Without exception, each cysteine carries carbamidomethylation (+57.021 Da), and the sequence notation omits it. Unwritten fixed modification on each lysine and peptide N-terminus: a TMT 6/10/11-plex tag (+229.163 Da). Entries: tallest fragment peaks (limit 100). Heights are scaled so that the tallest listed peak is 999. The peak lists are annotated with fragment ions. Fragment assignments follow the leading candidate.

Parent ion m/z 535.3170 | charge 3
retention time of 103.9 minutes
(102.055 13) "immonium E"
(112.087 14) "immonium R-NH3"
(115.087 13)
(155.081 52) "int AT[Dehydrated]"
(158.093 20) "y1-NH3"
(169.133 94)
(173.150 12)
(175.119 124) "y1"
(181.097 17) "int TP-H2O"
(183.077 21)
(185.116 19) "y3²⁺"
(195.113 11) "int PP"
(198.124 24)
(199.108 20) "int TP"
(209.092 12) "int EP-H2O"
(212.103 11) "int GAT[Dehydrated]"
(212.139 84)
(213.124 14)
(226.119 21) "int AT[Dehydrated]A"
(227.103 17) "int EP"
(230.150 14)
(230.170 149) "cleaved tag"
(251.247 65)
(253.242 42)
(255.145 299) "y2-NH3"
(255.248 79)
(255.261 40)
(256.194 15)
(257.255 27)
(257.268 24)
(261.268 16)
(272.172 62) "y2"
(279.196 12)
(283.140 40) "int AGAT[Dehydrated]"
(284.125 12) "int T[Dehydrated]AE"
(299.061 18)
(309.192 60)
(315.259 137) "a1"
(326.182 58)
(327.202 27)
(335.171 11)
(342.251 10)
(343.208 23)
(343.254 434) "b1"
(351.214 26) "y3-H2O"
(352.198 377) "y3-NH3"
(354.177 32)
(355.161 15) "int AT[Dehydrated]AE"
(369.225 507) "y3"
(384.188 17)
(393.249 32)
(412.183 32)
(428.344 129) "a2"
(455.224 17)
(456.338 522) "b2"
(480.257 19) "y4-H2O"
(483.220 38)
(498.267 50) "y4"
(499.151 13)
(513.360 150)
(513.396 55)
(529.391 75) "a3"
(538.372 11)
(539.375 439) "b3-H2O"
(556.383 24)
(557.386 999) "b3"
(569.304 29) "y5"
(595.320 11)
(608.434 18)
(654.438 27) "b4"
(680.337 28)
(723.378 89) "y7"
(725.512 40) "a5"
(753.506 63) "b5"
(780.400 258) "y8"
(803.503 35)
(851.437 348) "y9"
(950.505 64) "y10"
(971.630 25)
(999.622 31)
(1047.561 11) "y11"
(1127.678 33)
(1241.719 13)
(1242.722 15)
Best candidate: LITPVAGAT[Dehydrated]AEPPR
Reliability: 0.85
Molecular formula: C70[13C]4H123N18[15N]O20 | Monoisotopic mass: 1602.9296 Da | Explained intensity: 80% | From protein: L-lactate dehydrogenase (A0A3Q2GQM8) | Position in protein: 8-21 | Observed mass: 1602.929 Da

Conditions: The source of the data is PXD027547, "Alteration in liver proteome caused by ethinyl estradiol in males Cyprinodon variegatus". The biological material was derived from Cyprinodon variegatus. Digested with trypsin. MS/MS acquired on LTQ Orbitrap Elite.